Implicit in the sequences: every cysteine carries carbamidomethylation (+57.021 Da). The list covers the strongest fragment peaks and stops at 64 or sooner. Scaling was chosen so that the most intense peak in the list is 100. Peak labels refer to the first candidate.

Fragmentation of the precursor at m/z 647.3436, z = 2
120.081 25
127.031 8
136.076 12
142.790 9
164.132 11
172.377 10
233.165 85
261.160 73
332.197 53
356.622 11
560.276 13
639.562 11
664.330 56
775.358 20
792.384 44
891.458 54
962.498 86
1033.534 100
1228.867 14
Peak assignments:
1033.534  y10
962.498  y9
233.165  a2
261.160  b2
664.330  y6
891.458  y8
332.197  b3
792.384  y7
120.081  Imm-F
775.358  y7-NH3
560.276  y5-NH3
Best candidate: IFAAVQSNNTTK
Confidence: probable, 90%
Alternative assignments: none
Modified residues: none
Monoisotopic mass: 1292.6725 Da
Precursor error: +0.1 ppm
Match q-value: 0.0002
Protein match: Uncharacterized protein LOC113492773 isoform X1 (LOC113492773, A0A7E5VDA6)
Organism: Trichoplusia ni

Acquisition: Species listed for the study: Spodoptera frugiperda and Trichoplusia ni. Recorded for this sample: strain: High Five; material: cells; extract: tryptic peptides, high pH reversed-phase prefractionated; method: MaxQuant Andromeda peak list, HCD FTMS. Digest: trypsin. Fragment peaks have been charge-reduced to 1+ wherever their charge could be determined.